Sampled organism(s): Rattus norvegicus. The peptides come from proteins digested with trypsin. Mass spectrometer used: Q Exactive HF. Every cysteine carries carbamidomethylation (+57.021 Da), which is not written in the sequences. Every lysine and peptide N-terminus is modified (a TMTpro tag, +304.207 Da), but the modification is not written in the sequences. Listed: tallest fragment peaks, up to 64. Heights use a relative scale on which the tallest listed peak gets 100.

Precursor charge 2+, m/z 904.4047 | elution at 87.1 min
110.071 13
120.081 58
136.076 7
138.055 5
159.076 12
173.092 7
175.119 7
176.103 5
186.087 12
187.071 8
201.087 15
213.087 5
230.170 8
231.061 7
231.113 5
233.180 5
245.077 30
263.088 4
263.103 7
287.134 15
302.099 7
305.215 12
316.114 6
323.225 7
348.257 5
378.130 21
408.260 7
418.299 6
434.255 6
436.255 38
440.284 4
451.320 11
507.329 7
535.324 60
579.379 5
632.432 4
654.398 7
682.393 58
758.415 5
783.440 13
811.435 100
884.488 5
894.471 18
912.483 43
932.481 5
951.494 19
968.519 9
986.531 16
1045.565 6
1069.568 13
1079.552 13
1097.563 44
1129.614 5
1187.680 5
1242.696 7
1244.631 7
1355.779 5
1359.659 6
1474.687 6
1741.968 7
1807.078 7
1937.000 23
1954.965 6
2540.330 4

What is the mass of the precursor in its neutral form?
Subtract 1.00728 from the m/z and multiply the result by 2: 1806.795 Da.

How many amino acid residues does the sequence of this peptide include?
13 residues long.

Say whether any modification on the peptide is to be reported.
No, there is none to report.

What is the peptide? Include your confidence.
MVFETGQFDDAED
Confidence in the match: near certain
Other contenders: none found

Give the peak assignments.
immonium F (120.081), int TG (159.076), int AE-CO (173.092), int GQ (186.087), int DA (187.071), int AE (201.087), int DD (231.061), y2-H2O (245.077), y2 (263.088), int FD (263.103), int TGQ (287.134), int DDA (302.099), tag ion (305.215), y3-H2O (316.114), int FDD (378.130), a1 (408.260), b1 (436.255), a2 (507.329), b2 (535.324), a3 (654.398), b3 (682.393), a4 (783.440), b4 (811.435), a5 (884.488), b5-H2O (894.471), b5 (912.483), b6-H2O (951.494), a7 (1069.568), b7-H2O (1079.552), b7 (1097.563), b8 (1244.631), b9 (1359.659), b10 (1474.687)

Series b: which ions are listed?
b1, b2, b3, b4, b5, b7, b8, b9 and b10.

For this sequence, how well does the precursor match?
The deviation from the calculated m/z of 904.4044 is +0.3 ppm.

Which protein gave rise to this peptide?
Coordinator of PRMT5 and differentiation stimulator (Coprs, A0ABK0L8L8), residues 246 to 258.

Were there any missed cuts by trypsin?
Count: 0.